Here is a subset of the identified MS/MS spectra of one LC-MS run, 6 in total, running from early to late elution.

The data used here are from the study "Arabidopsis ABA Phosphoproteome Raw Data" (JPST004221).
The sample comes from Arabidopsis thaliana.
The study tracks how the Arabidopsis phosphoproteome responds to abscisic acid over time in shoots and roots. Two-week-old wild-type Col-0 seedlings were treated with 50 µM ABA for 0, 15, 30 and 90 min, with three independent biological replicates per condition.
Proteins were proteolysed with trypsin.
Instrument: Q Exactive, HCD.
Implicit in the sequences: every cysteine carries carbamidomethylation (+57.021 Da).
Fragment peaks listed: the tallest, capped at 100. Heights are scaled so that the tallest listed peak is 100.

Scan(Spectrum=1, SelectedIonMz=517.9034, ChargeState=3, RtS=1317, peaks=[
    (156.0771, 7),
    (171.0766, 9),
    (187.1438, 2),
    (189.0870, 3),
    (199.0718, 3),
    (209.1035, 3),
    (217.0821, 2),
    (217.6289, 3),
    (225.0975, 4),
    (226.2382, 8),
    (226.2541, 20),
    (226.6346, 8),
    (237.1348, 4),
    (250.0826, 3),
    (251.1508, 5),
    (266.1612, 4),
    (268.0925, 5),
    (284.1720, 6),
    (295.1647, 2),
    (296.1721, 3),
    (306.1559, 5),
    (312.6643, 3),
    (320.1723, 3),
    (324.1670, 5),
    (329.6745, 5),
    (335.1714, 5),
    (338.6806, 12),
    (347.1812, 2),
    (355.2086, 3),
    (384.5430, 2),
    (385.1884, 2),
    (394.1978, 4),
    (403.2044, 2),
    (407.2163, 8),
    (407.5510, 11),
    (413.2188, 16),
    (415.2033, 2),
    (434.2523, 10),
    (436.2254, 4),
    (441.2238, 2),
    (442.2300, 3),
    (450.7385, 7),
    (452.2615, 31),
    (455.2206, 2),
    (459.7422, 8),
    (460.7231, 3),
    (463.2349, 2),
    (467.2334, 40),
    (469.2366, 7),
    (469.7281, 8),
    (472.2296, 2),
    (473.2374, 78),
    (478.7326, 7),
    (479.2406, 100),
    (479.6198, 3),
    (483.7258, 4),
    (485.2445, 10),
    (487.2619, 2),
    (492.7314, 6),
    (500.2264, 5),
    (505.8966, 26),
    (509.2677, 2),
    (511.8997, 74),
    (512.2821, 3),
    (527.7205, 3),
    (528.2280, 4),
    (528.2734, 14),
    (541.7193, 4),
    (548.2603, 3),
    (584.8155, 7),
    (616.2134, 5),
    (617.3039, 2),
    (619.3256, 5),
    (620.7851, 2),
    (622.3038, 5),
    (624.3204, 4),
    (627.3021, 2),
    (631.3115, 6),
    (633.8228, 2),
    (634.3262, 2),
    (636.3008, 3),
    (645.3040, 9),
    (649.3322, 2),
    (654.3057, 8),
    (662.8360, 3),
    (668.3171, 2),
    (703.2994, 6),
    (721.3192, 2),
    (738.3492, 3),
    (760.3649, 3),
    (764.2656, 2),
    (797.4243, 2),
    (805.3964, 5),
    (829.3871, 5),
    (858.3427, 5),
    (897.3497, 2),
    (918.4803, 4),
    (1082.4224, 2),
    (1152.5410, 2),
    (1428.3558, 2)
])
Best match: ESS(+79.97)LHLESHPAHK - near certain, 99%
Theoretical neutral mass: 1550.6879 Da
Error: +0.3 ppm
Neutral mass: 1550.688 Da
Order not fixed by the main ion series: E1-S2
Marked peaks: 284.1720 -> y2, 355.2086 -> y3, 452.2615 -> y4, 226.6346 -> y4²⁺, 295.1647 -> y5²⁺, 338.6806 -> y6²⁺, 805.3964 -> y7, 403.2044 -> y7²⁺, 918.4803 -> y8, 459.7422 -> y8²⁺, 528.2734 -> y9²⁺, 584.8155 -> y10²⁺, 668.3171 -> y11²⁺, 217.0821 -> b2, 703.2994 -> b12²⁺, 266.1612 -> y2-H2O, 434.2523 -> y4-H2O, 329.6745 -> y6-H2O²⁺, 394.1978 -> y7-H2O²⁺, 450.7385 -> y8-H2O²⁺, 619.3256 -> y11-H3PO4²⁺, 662.8360 -> y12-H3PO4²⁺, 199.0718 -> b2-H2O, 616.2134 -> b5-H2O, 649.3322 -> b6-H3PO4, 858.3427 -> b7-H2O, 1082.4224 -> b9-H2O, 541.7193 -> b9-H2O²⁺, 654.3057 -> b12-H3PO4²⁺, 189.0870 -> a2, 485.2445 -> prec-H3PO4³⁺, 511.8997 -> prec-H2O³⁺, 306.1559 -> int HPA

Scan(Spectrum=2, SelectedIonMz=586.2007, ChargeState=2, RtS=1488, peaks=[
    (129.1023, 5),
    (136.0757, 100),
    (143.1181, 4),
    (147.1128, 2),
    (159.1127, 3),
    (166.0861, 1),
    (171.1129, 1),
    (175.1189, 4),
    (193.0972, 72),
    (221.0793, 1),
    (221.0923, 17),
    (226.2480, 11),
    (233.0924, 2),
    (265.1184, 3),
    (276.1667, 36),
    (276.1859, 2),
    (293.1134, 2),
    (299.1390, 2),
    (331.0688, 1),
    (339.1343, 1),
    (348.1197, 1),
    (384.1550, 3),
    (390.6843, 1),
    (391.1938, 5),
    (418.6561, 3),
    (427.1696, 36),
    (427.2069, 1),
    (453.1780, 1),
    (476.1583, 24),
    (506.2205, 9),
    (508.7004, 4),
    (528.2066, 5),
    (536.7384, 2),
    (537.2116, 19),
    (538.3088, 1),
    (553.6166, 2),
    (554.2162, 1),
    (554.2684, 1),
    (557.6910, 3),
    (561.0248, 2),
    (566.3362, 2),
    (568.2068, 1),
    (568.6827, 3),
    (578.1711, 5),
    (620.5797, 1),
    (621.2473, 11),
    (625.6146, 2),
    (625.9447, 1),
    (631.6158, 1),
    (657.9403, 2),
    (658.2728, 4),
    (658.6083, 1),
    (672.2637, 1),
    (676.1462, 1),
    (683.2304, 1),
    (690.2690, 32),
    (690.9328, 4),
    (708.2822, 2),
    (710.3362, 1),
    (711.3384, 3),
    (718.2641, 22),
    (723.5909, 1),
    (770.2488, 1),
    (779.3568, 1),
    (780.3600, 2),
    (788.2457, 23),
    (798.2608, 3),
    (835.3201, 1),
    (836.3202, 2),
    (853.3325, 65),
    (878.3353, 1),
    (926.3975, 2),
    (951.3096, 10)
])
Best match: GYYS(+79.97)DDDTR - near certain, 99%
Theoretical neutral mass: 1170.3867 Da
Error: +0.2 ppm
Neutral mass: 1170.387 Da
Order not fixed by the main ion series: none
Marked peaks: 175.1189 -> y1, 276.1667 -> y2, 391.1938 -> y3, 506.2205 -> y4, 621.2473 -> y5, 788.2457 -> y6, 951.3096 -> y7, 476.1583 -> y7²⁺, 557.6910 -> y8²⁺, 221.0923 -> b2, 384.1550 -> b3, 690.2690 -> y6-H3PO4, 853.3325 -> y7-H3PO4, 427.1696 -> y7-H3PO4²⁺, 508.7004 -> y8-H3PO4²⁺, 453.1780 -> b4-H3PO4, 568.2068 -> b5-H3PO4, 683.2304 -> b6-H3PO4, 798.2608 -> b7-H3PO4, 193.0972 -> a2, 537.2116 -> prec-H3PO4²⁺, 331.0688 -> int YS(+79.97), 136.0757 -> Imm-Y

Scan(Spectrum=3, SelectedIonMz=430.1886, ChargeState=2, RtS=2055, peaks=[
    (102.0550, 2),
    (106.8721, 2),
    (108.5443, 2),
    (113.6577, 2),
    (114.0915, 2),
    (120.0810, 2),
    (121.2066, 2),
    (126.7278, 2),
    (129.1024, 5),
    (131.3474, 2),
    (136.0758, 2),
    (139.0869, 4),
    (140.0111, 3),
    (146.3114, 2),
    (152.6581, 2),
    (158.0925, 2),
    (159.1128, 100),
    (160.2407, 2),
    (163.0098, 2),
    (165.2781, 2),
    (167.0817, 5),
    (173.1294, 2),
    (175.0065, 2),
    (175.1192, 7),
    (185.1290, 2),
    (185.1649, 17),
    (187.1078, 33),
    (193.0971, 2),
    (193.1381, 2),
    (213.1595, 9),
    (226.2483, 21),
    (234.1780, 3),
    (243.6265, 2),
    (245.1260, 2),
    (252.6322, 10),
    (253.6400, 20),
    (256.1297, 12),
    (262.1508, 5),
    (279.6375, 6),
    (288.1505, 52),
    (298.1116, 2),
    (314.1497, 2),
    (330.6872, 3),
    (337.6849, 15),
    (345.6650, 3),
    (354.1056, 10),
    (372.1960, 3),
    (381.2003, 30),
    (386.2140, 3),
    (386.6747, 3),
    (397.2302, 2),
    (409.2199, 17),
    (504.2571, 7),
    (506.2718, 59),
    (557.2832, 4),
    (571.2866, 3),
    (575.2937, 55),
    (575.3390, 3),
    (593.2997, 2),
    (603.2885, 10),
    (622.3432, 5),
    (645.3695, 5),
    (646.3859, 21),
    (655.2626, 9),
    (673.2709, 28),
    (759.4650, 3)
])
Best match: SVS(+79.97)PFSR - near certain, 99%
Theoretical neutral mass: 858.3637 Da
Error: -1.2 ppm
Neutral mass: 858.363 Da
Order not fixed by the main ion series: none
Marked peaks: 175.1192 -> y1, 262.1508 -> y2, 409.2199 -> y3, 506.2718 -> y4, 253.6400 -> y4²⁺, 673.2709 -> y5, 386.6747 -> y6²⁺, 187.1078 -> b2, 354.1056 -> b3, 158.0925 -> y1-NH3, 245.1260 -> y2-NH3, 575.2937 -> y5-H3PO4, 655.2626 -> y5-H2O, 288.1505 -> y5-H3PO4²⁺, 337.6849 -> y6-H3PO4²⁺, 256.1297 -> b3-H3PO4, 159.1128 -> a2, 381.2003 -> prec-H3PO4²⁺, 120.0810 -> Imm-F

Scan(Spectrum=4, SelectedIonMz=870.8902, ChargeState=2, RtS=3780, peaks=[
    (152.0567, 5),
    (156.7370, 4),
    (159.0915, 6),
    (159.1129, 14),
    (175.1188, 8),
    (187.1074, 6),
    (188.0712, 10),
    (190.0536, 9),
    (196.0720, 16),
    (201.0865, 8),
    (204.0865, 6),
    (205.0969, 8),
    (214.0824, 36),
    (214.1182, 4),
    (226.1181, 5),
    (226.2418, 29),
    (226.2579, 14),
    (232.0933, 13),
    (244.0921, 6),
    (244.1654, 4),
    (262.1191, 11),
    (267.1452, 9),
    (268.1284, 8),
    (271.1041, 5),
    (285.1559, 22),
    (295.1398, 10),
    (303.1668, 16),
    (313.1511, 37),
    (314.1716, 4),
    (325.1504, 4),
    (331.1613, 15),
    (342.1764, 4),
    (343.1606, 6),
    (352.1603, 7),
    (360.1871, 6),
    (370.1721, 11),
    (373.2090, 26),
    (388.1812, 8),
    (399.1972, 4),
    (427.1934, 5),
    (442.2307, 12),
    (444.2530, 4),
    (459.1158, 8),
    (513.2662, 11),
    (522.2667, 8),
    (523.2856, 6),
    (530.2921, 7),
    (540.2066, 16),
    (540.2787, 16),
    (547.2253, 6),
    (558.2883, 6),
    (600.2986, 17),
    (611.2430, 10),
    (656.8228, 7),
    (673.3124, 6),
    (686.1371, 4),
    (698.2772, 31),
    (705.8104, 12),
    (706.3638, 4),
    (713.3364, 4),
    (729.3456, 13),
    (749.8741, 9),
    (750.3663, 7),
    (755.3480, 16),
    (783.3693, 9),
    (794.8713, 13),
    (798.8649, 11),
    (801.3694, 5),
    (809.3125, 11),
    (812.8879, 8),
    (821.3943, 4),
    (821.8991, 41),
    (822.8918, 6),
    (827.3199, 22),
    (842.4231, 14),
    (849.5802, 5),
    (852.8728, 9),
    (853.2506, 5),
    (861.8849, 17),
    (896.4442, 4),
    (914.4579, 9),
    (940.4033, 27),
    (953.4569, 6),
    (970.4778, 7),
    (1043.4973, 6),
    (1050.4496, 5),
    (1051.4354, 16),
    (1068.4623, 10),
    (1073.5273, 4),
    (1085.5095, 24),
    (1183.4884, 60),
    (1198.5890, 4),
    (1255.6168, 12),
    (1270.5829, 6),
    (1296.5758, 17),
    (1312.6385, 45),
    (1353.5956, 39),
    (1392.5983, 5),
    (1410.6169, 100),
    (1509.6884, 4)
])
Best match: GSSVGGLDQLESAS(+79.97)PEK - near certain, 99%
Theoretical neutral mass: 1739.7615 Da
Error: +2.5 ppm
Neutral mass: 1739.766 Da
Order not fixed by the main ion series: G1-S2, P15-K17
Marked peaks: 373.2090 -> y3, 540.2066 -> y4, 611.2430 -> y5, 698.2772 -> y6, 827.3199 -> y7, 940.4033 -> y8, 1068.4623 -> y9, 1183.4884 -> y10, 1296.5758 -> y11, 1353.5956 -> y12, 1410.6169 -> y13, 705.8104 -> y13²⁺, 1509.6884 -> y14, 755.3480 -> y14²⁺, 798.8649 -> y15²⁺, 232.0933 -> b3, 331.1613 -> b4, 388.1812 -> b5, 558.2883 -> b7, 673.3124 -> b8, 801.3694 -> b9, 914.4579 -> b10, 1043.4973 -> b11, 442.2307 -> y4-H3PO4, 513.2662 -> y5-H3PO4, 600.2986 -> y6-H3PO4, 729.3456 -> y7-H3PO4, 809.3125 -> y7-H2O, 842.4231 -> y8-H3PO4, 970.4778 -> y9-H3PO4, 1050.4496 -> y9-H2O, 1051.4354 -> y9-NH3, 1085.5095 -> y10-H3PO4, 1198.5890 -> y11-H3PO4, 1255.6168 -> y12-H3PO4, 1312.6385 -> y13-H3PO4, 1392.5983 -> y13-H2O, 656.8228 -> y13-H3PO4²⁺, 706.3638 -> y14-H3PO4²⁺, 749.8741 -> y15-H3PO4²⁺, 214.0824 -> b3-H2O, 313.1511 -> b4-H2O, 370.1721 -> b5-H2O, 427.1934 -> b6-H2O, 540.2787 -> b7-H2O, 783.3693 -> b9-H2O, 896.4442 -> b10-H2O, 1270.5829 -> b14-H3PO4, 303.1668 -> a4, 360.1871 -> a5, 530.2921 -> a7, 821.8991 -> prec-H3PO4²⁺, 861.8849 -> prec-H2O²⁺, 159.1129 -> int SV-CO, 187.1074 -> int SV, 214.1182 -> int VGG, 244.0921 -> int DQ, 343.1606 -> int GGLD

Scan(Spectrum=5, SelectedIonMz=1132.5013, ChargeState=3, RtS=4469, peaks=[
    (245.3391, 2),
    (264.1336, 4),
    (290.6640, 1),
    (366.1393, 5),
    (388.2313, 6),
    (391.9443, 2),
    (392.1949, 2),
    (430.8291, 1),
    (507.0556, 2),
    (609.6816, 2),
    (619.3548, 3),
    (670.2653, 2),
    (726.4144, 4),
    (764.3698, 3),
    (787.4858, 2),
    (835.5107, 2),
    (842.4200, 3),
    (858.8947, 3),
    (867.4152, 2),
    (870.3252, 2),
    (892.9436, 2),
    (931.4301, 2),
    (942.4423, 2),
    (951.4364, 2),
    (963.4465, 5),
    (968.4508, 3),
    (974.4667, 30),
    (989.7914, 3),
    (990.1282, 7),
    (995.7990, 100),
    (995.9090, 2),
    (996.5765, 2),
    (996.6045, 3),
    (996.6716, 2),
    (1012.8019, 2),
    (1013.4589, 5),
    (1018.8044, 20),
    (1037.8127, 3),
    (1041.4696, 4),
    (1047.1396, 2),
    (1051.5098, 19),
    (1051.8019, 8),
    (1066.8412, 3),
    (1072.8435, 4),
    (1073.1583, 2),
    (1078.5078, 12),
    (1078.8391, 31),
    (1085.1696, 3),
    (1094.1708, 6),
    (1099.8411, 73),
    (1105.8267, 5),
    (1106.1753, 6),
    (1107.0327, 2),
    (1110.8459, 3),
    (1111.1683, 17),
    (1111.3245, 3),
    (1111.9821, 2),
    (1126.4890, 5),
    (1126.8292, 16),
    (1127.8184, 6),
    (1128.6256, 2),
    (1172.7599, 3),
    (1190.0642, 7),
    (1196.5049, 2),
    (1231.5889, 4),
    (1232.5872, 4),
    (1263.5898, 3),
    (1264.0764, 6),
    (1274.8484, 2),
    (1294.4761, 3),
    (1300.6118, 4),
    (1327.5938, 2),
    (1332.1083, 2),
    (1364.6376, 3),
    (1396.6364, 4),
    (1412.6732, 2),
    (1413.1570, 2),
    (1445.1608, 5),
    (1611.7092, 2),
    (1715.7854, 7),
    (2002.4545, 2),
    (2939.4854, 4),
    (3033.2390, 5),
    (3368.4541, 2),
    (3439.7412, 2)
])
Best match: WGS(+79.97)PPQHM(+15.99)NYPGYTGVSSSSSSTERPFTVR - very likely, 90%
Theoretical neutral mass: 3394.4714 Da
Error: +3.1 ppm
Neutral mass: 3394.482 Da
Order not fixed by the main ion series: W1-S3, P4-Q6, N9-Y10, P11-G12, G15-V16, S17-E24, P26-R30
Marked peaks: 619.3548 -> y5, 388.2313 -> y6²⁺, 764.3698 -> y14²⁺, 842.4200 -> y16²⁺, 892.9436 -> y17²⁺, 974.4667 -> y18²⁺, 1051.5098 -> y20²⁺, 1190.0642 -> y22²⁺, 1263.5898 -> y23²⁺, 1332.1083 -> y24²⁺, 995.7990 -> y27³⁺, 870.3252 -> b7, 1294.4761 -> b10, 1231.5889 -> y23-CH4SO²⁺, 1196.5049 -> b10-H3PO4, 1099.8411 -> prec-H3PO4³⁺, 1111.1683 -> prec-CH4SO³⁺, 1126.4890 -> prec-H2O³⁺, 1126.8292 -> prec-NH3³⁺

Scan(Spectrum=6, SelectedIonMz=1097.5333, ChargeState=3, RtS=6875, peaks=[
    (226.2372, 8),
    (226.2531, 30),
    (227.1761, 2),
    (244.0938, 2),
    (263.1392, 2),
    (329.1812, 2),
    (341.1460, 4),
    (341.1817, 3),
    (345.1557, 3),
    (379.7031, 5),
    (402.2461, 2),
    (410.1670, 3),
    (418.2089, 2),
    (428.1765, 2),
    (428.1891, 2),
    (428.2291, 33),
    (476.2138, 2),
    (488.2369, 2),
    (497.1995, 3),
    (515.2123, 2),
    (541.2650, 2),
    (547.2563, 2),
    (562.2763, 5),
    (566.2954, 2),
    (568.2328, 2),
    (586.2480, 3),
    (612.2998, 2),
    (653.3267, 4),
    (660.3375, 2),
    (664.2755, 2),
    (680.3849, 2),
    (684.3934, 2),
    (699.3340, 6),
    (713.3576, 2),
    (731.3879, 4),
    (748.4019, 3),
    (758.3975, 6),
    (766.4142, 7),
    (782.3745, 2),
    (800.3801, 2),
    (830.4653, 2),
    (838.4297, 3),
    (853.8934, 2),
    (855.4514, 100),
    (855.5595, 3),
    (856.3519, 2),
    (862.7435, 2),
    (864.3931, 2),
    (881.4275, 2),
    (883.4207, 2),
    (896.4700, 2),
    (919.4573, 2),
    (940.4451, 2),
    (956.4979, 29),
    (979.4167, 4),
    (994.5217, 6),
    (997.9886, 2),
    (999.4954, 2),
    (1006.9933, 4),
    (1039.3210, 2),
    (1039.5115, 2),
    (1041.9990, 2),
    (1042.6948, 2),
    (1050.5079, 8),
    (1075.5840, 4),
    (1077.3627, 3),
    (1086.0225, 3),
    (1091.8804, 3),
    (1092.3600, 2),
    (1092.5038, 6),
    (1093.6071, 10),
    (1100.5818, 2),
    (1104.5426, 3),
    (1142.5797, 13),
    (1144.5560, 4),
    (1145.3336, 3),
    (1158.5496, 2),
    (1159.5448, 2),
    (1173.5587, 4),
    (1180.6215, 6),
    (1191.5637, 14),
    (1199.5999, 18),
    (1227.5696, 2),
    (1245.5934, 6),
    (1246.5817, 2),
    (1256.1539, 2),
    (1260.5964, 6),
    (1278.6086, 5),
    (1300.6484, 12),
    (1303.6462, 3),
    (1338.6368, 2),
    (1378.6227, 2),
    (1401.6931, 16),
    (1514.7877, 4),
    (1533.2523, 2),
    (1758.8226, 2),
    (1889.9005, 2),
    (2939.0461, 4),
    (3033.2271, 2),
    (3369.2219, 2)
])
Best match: ASLS(+79.97)PQSLDIVSPENSAITTGWTPPVCNLR - very likely, 85% or AS(+79.97)LSPQSLDIVSPENSAITTGWTPPVCNLR - long shot, 15%
Theoretical neutral mass: 3289.5690 Da
Error: +2.8 ppm
Neutral mass: 3289.578 Da
Order not fixed by the main ion series: A1-Q6, S7-L8, P13-A17, P25-V26, N28-R30
Marked peaks for the leading candidate: 402.2461 -> y3, 562.2763 -> y4, 758.3975 -> y6, 379.7031 -> y6²⁺, 855.4514 -> y7, 428.2291 -> y7²⁺, 956.4979 -> y8, 1142.5797 -> y9, 1199.5999 -> y10, 1300.6484 -> y11, 1401.6931 -> y12, 1514.7877 -> y13, 1006.9933 -> y18²⁺, 1050.5079 -> y19²⁺, 664.2755 -> b6, 864.3931 -> b8, 979.4167 -> b9, 1092.5038 -> b10, 1191.5637 -> b11, 1278.6086 -> b12, 1889.9005 -> b18, 838.4297 -> y7-NH3, 997.9886 -> y18-H2O²⁺, 1041.9990 -> y19-NH3²⁺, 341.1817 -> b4-H3PO4, 566.2954 -> b6-H3PO4, 653.3267 -> b7-H3PO4, 766.4142 -> b8-H3PO4, 881.4275 -> b9-H3PO4, 994.5217 -> b10-H3PO4, 1173.5587 -> b11-H2O, 1180.6215 -> b12-H3PO4, 1260.5964 -> b12-H2O, 244.0938 -> int EN, 329.1812 -> int QSL, 341.1460 -> int PEN, 345.1557 -> int TGW, 428.1765 -> int SPEN, 541.2650 -> int PQSLD, 612.2998 -> int PENSAI